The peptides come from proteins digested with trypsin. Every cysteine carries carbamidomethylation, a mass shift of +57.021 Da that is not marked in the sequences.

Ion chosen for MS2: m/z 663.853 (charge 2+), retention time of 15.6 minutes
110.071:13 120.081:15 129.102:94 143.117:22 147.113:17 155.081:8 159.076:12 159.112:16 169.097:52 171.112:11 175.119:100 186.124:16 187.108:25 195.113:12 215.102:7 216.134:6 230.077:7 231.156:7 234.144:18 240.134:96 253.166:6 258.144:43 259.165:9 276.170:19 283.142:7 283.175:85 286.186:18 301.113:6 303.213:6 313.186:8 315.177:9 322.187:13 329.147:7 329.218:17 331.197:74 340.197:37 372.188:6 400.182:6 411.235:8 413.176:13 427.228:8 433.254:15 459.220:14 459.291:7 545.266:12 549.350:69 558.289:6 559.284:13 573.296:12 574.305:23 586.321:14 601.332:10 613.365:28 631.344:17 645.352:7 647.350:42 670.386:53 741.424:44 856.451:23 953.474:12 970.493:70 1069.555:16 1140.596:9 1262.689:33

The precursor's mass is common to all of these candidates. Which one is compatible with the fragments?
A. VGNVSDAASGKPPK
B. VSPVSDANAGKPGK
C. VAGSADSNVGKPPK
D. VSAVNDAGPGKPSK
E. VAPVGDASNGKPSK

The peptide is VSAVNDAGPGKPSK (D). Looking at matched b and y ions, we get 2 for A, 3 for B, 2 for C, 13 for D and 5 for E.

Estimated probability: 0.99
Peak identities: 129.102 is y1-H2O, 143.117 is int. AV-CO, 147.113 is y1, 155.081 is int. GP, 159.076 is int. SA, 159.112 is a2, 169.097 is b2-H2O, 171.112 is int. AV, 186.124 is int. GK, 187.108 is b2, 216.134 is y2-H2O, 230.077 is int. ND, 234.144 is y2, 240.134 is b3-H2O, 258.144 is b3, 283.142 is int. AGPG, 283.175 is int. PGK, 301.113 is int. NDA, 313.186 is y3-H2O, 329.147 is int. VND, 331.197 is y3, 340.197 is int. GPGK, 372.188 is int. SAVN, 400.182 is int. AVND, 459.291 is y4, 613.365 is y6, 670.386 is y7, 741.424 is y8, 856.451 is y9, 953.474 is y10-NH3, 970.493 is y10, 1069.555 is y11, 1140.596 is y12